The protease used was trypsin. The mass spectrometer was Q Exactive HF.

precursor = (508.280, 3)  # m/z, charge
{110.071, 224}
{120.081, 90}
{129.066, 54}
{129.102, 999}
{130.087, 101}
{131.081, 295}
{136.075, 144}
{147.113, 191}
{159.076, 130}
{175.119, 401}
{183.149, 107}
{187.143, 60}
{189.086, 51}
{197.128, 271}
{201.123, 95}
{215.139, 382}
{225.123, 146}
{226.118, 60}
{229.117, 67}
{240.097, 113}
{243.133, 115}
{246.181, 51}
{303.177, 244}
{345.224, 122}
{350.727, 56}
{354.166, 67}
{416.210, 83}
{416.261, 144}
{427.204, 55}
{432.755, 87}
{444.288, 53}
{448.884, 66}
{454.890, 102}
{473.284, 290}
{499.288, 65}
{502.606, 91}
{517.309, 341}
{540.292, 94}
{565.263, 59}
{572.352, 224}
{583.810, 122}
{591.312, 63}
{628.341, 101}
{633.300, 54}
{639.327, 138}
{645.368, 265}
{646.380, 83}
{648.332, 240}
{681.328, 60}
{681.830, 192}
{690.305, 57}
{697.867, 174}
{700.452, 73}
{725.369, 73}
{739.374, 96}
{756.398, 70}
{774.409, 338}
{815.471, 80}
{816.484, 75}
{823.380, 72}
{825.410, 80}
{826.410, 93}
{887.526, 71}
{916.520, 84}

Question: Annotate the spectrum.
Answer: {"y(1) +R": 175.119, "y(3) +GI": 345.224, "y(4) +Q": 473.284, "y(5) +V": 572.352, "y(6) +K": 700.452, "y(6)++": 350.727, "y(7) +D": 815.471, "y(8) +T": 916.520, "y(9)++ +Y": 540.292, "y(10)++ +S": 583.810, "y(11)++ +E": 648.332, "y(12)++ +V": 697.867, "b(7)": 823.380, "y(11)-H2O++": 639.327, "prec-NH3+++": 502.606, "imm Y": 136.075}

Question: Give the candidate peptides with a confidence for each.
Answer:
* KVESYTDKVQGIR	0.99
Probable co-eluting peptide: ELEQTIQR, charge 2, m/z 508.77; its peaks: b(2) 243.133, y(2) 303.177, y(3) 416.261, y(4) 517.309, y(5) 645.368, y(6) 774.409